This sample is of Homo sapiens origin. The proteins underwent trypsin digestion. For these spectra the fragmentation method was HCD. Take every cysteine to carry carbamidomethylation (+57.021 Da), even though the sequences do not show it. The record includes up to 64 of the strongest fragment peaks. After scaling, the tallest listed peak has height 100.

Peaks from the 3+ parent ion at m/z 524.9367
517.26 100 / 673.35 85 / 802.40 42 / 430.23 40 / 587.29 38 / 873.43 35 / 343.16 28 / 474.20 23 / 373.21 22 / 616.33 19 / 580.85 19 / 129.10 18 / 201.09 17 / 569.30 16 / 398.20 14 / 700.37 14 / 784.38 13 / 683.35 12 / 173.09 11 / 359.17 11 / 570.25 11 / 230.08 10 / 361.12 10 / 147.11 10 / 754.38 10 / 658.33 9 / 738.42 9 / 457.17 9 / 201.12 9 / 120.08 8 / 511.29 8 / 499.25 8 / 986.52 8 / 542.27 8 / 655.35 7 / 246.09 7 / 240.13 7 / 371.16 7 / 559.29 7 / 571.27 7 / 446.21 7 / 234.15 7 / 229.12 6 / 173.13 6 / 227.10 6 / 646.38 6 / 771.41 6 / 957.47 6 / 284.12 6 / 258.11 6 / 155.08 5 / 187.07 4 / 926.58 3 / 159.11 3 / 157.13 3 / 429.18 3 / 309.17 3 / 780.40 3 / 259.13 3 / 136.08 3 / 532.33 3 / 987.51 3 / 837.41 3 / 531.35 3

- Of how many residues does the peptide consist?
  15 residues.

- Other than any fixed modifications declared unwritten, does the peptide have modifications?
  Negative.

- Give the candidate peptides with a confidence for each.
  LDNMLLAEGVSGPEK - firm, 99%

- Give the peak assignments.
    147.11 y1
  373.21 y3
  430.23 y4
  517.26 y5
  259.13 y5++
  616.33 y6
  673.35 y7
  802.40 y8
  873.43 y9
  986.52 y10
  229.12 b2
  343.16 b3
  474.20 b4
  587.29 b5
  700.37 b6
  771.41 b7
  957.47 b9
  129.10 y1-H2O
  499.25 y5-H2O
  655.35 y7-H2O
  784.38 y8-H2O
  457.17 b4-NH3
  683.35 b6-NH3
  754.38 b7-NH3
  201.12 a2
  446.21 a4
  559.29 a5
  155.08 int GP
  173.09 int AE-CO
  187.07 int EG
  201.09 int AE
  227.10 int PE
  230.08 int DN
  246.09 int NM
  258.11 int AEG
  284.12 int GPE
  359.17 int NML
  361.12 int DNM
  371.16 int SGPE